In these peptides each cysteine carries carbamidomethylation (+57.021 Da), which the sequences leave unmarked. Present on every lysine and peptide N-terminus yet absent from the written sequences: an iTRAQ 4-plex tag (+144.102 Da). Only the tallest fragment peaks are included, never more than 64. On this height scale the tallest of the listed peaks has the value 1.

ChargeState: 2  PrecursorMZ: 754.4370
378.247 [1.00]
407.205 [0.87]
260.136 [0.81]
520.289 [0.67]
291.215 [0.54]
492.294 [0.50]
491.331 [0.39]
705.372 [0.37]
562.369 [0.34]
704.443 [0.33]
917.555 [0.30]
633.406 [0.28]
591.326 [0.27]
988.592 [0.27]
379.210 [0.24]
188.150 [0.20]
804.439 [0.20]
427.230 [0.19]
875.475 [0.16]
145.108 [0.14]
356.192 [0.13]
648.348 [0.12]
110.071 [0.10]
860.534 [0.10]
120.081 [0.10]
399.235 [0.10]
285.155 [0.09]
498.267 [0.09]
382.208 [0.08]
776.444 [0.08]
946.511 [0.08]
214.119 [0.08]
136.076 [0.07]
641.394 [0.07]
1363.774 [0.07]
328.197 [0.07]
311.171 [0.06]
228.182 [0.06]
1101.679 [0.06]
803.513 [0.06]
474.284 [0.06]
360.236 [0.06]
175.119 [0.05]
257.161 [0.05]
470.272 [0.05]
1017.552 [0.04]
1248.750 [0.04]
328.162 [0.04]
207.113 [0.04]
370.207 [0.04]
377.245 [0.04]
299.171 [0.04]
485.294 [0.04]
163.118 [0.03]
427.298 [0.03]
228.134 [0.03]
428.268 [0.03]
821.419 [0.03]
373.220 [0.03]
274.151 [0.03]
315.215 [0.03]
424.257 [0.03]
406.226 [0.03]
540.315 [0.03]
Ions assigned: {"imm(F)": 120.081, "intact tag": 145.108, "internal-GGV": 214.119, "internal-GVA": 228.134, "b1": 260.136, "internal-AGGV": 285.155, "y1": 291.215, "internal-LAGG": 299.171, "y2-H2O": 360.236, "y2": 378.247, "a2": 379.210, "b2": 407.205, "y3": 491.331, "a3": 492.294, "b3": 520.289, "y4": 562.369, "b4": 591.326, "y5": 633.406, "b5": 648.348, "y6": 704.443, "b6": 705.372, "a7": 776.444, "y7": 803.513, "b7": 804.439, "y8": 860.534, "b8": 875.475, "y9": 917.555, "b9": 946.511, "y10": 988.592, "b10": 1017.552, "y11": 1101.679, "y12": 1248.750}
Sequence: DFLAGGVAAAISK
ID confidence: 99%
Runners-up: nothing close
Modified residues: only the fixed ones | Elemental formula: C63[13C]6H114N16[15N]2O19 | Cleavages seen: 12 of 12 | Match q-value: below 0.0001 | From protein: ADP/ATP translocase 2 (Slc25a5, P51881) | Protein positions: 11-23 | Neutral mass: 1506.859 Da | Order not shown by the fragments: none

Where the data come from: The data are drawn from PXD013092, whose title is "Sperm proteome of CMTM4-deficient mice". Source organism: Mus musculus. The sample: material: sperm; itraq mix: Cmtm4 knockout and wild type. The proteins were cleaved with trypsin. Run on Q Exactive.